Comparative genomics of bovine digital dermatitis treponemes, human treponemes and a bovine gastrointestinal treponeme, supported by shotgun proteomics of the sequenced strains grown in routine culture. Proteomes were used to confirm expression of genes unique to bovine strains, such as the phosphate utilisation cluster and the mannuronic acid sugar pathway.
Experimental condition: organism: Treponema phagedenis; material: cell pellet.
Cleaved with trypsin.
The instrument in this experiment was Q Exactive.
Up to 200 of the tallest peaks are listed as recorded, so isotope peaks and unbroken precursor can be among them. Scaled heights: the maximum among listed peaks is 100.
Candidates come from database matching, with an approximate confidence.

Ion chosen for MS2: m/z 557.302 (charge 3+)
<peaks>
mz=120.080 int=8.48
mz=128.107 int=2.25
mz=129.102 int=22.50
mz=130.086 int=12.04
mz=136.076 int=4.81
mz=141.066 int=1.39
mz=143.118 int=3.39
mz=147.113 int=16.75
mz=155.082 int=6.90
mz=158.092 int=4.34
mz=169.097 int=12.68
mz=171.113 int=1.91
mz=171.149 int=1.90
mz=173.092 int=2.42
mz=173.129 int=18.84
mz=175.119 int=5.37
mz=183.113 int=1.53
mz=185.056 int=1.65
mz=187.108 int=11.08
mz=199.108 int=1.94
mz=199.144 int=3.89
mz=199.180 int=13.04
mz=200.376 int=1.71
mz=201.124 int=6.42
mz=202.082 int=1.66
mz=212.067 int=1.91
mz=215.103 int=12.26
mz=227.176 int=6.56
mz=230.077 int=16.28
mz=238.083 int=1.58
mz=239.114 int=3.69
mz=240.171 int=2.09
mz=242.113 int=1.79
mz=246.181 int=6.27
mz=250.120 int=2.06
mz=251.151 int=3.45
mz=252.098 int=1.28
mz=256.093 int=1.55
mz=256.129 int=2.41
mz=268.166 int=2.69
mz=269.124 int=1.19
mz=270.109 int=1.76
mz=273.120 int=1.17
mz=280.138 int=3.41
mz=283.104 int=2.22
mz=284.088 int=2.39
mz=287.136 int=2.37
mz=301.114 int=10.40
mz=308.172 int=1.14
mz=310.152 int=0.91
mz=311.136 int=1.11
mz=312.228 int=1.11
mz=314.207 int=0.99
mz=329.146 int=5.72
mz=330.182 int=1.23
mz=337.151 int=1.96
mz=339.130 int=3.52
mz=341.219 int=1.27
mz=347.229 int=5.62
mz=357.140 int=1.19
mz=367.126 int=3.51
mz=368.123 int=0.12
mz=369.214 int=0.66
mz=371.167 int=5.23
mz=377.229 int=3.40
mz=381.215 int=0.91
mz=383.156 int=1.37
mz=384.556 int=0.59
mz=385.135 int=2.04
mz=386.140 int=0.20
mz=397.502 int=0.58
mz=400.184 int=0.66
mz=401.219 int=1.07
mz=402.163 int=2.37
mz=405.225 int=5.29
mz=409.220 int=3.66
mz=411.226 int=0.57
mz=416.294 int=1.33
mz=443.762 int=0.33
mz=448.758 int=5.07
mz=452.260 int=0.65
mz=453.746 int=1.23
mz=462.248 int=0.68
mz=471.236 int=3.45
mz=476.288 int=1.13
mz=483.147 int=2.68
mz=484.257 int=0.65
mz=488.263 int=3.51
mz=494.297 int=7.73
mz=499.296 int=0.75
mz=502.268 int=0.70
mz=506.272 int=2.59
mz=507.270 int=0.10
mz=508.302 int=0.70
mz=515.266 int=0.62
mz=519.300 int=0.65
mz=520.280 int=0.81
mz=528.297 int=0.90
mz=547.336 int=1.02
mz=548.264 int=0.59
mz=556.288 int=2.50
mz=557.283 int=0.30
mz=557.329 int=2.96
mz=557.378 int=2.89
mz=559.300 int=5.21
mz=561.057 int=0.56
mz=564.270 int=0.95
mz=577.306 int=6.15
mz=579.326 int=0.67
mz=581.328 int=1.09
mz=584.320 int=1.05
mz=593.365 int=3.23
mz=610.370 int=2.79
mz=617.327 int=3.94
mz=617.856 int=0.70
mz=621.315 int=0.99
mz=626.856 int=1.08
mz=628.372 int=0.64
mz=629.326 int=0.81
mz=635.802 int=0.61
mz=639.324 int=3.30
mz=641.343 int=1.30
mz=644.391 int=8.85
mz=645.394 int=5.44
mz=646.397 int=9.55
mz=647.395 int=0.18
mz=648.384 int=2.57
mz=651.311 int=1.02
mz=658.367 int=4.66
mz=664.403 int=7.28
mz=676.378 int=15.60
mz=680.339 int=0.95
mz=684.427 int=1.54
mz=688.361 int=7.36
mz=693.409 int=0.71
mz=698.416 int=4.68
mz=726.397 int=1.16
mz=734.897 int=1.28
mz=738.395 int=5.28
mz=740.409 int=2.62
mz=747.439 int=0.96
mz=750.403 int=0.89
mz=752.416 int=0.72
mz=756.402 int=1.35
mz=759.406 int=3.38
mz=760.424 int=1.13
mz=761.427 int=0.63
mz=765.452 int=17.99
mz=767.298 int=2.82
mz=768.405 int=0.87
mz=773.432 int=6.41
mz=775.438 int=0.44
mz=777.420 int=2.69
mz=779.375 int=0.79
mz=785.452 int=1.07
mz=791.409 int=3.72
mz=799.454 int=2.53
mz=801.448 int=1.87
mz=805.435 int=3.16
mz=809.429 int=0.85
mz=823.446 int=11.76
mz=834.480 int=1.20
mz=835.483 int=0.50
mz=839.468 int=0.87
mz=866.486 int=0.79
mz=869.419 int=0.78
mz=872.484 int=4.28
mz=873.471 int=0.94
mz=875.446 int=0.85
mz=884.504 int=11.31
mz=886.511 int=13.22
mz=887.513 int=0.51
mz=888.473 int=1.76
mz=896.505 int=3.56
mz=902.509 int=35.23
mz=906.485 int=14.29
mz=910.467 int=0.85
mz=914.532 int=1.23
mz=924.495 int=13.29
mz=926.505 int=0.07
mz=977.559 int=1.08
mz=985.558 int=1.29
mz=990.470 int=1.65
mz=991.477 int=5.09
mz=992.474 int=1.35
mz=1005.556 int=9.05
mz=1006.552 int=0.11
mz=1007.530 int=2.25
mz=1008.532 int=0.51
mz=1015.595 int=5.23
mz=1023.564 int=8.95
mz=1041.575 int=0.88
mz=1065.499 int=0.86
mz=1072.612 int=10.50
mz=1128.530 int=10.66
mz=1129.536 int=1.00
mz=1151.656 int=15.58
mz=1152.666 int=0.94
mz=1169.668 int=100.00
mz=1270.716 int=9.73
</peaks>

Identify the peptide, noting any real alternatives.
VDNATPGIHTAVFTVK (confidence 99%)

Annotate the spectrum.
imm F 120.080, y1-H2O 129.102, y1-NH3 130.086, GI-CO internal 143.118, y1 147.113, PG internal 155.082, GI internal 171.113, AT internal 173.092, TV-CO internal 173.129, TV-H2O internal 183.113, a2 187.108, TP internal 199.108, TV internal 201.124, DN-CO internal 202.082, b2 215.103, DN internal 230.077, HT internal 239.114, y2 246.181, IH internal 251.151, TPG internal 256.129, PGI internal 268.166, NAT-H2O internal 269.124, NAT internal 287.136, DNA internal 301.114, GIH internal 308.172, HTA internal 310.152, b3-H2O 311.136, b3 329.146, y3 347.229, TPGI internal 369.214, b4-NH3 383.156, b4 400.184, DNAT internal 402.163, PGIH internal 405.225, GIHT internal 409.220, y4-H2O 476.288, y4 494.297, y9-H2O 2+ 499.296, PGIHT internal 506.272, y9 2+ 508.302, y10-NH3 2+ 528.297, PGIHTA internal 577.306, y5 593.365, y12-H2O 2+ 626.856, y6-H2O 646.397, y6-H2O iso1 647.395, y6 664.403, y7-H2O 747.439, y7 765.452, y8-H2O 884.504, y8 902.509, y9 1015.595, y10 1072.612, y11-H2O 1151.656, y11-H2O iso1 1152.666, y11 1169.668, y12 1270.716

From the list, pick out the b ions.
b2, b3 and b4.

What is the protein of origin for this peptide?
Lipoprotein (FUT82_04450, A0A0B7GXS0, Treponema phagedenis), residues 184 to 199.

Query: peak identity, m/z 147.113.
m/z 147.113 is assigned as y1, that is, the last residue (K), charge 1+.

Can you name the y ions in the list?
y1, y2, y3, y4, y5, y6, y7, y8, y9, y10, y11 and y12.